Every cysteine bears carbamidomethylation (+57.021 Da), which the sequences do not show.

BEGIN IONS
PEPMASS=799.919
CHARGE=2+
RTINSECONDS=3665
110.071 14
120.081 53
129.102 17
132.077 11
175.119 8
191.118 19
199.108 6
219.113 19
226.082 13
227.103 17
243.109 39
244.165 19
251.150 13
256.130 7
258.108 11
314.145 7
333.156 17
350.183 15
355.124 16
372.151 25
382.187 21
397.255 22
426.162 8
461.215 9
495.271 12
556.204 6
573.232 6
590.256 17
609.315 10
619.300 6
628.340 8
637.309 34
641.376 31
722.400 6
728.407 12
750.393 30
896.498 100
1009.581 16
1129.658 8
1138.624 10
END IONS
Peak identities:
ion	m/z
immonium H	110.071
immonium F	120.081
y1-H2O	129.102
a2	191.118
b2	219.113
internal NQ	243.109
internal HI	251.150
internal PAS	256.130
internal QE	258.108
internal ANQ	314.145
b3	333.156
internal NQE	372.151
internal PFH	382.187
y3	397.255
b4	461.215
internal PFHI	495.271
b5-NH3	573.232
b5	590.256
internal PASPFH	637.309
y5	641.376
y6	728.407
y8	896.498
y9	1009.581
y10	1138.624
Candidate: FANQEIPASPFHIK
Probability correct: 0.99
Alternatives: none close
Mods: none | Explained intensity: 74% | Bond coverage: 8 of 13 | Protein match: Filamin-C (FLNC, Q14315) | Stretches of unproven order: F1-A2, P7-A8, P10-F11, H12-K14

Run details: Material from Homo sapiens was analysed. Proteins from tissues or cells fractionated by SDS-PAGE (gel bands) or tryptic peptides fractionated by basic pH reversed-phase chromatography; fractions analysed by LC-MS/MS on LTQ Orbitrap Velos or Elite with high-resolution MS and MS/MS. The sample: clinical group: histologically normal; time: adult; material: heart; extract: basic reversed-phase peptide fractionation; method: basic reversed-phase fractionation, LTQ Orbitrap Elite; fraction: 21. Ions fragmented via HCD.